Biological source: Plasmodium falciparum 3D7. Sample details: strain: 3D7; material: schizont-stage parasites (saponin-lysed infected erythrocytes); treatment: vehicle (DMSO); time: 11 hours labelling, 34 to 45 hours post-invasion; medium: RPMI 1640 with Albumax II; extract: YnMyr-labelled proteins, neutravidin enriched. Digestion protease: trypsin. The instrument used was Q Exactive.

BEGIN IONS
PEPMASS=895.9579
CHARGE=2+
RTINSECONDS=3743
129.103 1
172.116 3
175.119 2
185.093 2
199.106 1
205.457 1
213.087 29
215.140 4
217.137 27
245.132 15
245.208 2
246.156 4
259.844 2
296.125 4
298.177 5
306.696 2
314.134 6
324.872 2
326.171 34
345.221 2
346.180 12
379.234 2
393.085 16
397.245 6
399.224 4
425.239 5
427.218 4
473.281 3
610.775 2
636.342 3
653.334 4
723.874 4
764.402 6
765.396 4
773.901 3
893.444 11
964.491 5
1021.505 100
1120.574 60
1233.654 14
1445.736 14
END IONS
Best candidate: MLTPDIVGAEQYQVAR (99%)
Modifications: none
Molecular formula: C78H127N21O25S
Error: -1.1 ppm
Explained intensity: 88%
Cleavages seen: 13 of 15
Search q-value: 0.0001
From protein: ATP synthase subunit beta (PF3D7_1235700, Q8I0V2)
Taxon: Plasmodium falciparum
Neutral mass: 1789.901 Da
Residues the ladder does not order: M1-L2, P4-D5
Annotation: 175.119 (y1), 185.093 (int. PD-CO), 199.106 (int. TP), 213.087 (int. PD), 215.140 (int. LT), 217.137 (a2), 245.132 (b2), 246.156 (y2), 296.125 (int. TPD-H2O), 314.134 (int. TPD), 326.171 (int. PDI), 345.221 (y3), 346.180 (b3), 425.239 (int. PDIV), 427.218 (int. LTPD), 473.281 (y4), 636.342 (y5), 653.334 (b6-H2O), 764.402 (y6), 765.396 (y14-NH3++), 773.901 (y14++), 893.444 (y7), 964.491 (y8), 1021.505 (y9), 1120.574 (y10), 1233.654 (y11), 1445.736 (y13)